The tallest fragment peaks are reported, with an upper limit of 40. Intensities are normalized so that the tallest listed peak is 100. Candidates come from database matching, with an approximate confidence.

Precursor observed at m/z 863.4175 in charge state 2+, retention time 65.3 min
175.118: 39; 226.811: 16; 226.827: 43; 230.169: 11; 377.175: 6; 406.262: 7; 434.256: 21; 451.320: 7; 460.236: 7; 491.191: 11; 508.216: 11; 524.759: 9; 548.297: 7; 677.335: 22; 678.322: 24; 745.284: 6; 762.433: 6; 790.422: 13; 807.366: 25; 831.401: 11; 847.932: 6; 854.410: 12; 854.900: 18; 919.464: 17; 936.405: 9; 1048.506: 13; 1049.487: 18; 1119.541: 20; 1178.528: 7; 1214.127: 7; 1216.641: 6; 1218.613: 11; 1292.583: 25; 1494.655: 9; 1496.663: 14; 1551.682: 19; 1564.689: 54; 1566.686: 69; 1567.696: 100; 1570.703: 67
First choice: (tmtpro)-ENELEEAVMSDR - 99%
Elemental formula: C64[13C]7H117N17[15N]2O28S
Calculated monoisotopic mass: 1724.8212 Da
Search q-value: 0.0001
Order not shown by the fragments: S10-D11
Matched peaks: {"y1": 175.118, "y3": 377.175, "y4": 508.216, "y6": 678.322, "y7": 807.366, "y8": 936.405, "y9": 1049.487, "y10": 1178.528, "y11": 1292.583, "b1": 434.256, "b2": 548.297, "b3": 677.335, "b4": 790.422, "b5": 919.464, "b6": 1048.506, "b7": 1119.541, "b8": 1218.613, "y4-NH3": 491.191, "a1": 406.262, "a4": 762.433, "parent-H2O 2+": 854.410, "parent-NH3 2+": 854.900}

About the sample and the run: Protease: trypsin. Mass spectrometer: Orbitrap Fusion Lumos.